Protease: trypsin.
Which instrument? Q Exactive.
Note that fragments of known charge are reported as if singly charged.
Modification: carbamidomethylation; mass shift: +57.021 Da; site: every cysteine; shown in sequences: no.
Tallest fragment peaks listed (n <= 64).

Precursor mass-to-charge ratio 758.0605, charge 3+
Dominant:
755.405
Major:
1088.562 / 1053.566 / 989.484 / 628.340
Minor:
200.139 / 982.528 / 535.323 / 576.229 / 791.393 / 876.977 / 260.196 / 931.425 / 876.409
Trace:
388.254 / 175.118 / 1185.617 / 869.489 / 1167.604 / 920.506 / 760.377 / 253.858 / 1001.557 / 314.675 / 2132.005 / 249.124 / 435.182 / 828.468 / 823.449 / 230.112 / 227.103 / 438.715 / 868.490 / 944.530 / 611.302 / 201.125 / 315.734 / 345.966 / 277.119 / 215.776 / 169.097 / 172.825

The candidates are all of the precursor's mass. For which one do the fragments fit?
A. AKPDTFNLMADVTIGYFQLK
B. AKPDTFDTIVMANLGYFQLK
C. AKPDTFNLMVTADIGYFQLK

AKPDTFDTIVMANLGYFQLK, candidate B.

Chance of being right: 99%
Peaks accounted for:
mz,ion
200.139,b2
249.124,TF internal
260.196,y2
388.254,y3
438.715,b8(2+)
535.323,y4
576.229,PDTFD internal
755.405,y6
868.490,y7
876.409,b8
982.528,y8
989.484,b9
1053.566,y9
1088.562,b10